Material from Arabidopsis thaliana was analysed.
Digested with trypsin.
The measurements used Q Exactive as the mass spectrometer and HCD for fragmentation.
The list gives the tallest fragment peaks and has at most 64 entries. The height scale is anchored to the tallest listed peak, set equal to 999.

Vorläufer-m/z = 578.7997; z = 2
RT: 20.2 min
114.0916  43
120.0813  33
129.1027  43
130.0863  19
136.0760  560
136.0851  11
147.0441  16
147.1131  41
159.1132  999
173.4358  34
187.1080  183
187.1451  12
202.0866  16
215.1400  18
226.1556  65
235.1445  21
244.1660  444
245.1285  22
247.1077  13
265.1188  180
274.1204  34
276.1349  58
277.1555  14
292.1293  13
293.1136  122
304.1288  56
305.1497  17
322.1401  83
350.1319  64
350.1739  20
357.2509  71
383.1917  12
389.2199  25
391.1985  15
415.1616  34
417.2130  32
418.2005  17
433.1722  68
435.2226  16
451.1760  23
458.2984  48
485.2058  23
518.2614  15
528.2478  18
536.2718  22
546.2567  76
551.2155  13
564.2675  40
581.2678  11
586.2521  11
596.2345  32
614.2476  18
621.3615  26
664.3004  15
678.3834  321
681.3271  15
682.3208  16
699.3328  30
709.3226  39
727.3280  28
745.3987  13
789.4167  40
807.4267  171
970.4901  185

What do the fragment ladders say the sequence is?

From precursor m/z 578.7997 and charge 2+, the neutral mass comes to 1155.585 Da.

For the y series, read from the C-terminus and start from water plus a proton (19.018):
y1 147.1131: +128.0953 = K
y2 244.1660: +97.0529 = P
y3 357.2509: +113.0849 = L/I
y4 458.2984: +101.0475 = T
y5 621.3615: +163.0631 = Y
y6 678.3834: +57.0219 = G
y7 807.4267: +129.0433 = E
y8 970.4901: +163.0634 = Y
Last y ion to whole peptide (MH+): 186.10 = possibly S + V (order not shown)

b ladder (N-terminus first), start = proton (1.007):
b2 187.1080: +186.1007 = possibly S + V (order not shown)
b3 350.1739: +163.0659 = Y

Partial sequence: <186.1007>YEGYTLPK. I and L are not distinguished.

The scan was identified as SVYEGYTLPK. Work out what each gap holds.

186.1007 = SV (calculated 186.100)
Total: 1155.581 Da calculated, 1155.585 Da from the precursor.

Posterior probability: 99%
Matched peaks: 129.1027 [y1-18], 130.0863 [y1-17], 136.0760 [immonium Y], 147.1131 [y1], 159.1132 [a2], 187.1080 [b2], 187.1451 [int(TL-28)], 215.1400 [int(TL)], 226.1556 [y2-18], 244.1660 [y2], 247.1077 [int(YT-18)], 265.1188 [int(YT)], 293.1136 [int(YE)], 304.1288 [int(GYT-18)], 322.1401 [int(GYT)], 350.1739 [b3], 357.2509 [y3], 435.2226 [int(GYTL)], 458.2984 [y4], 621.3615 [y5], 678.3834 [y6], 789.4167 [y7-18], 807.4267 [y7], 970.4901 [y8]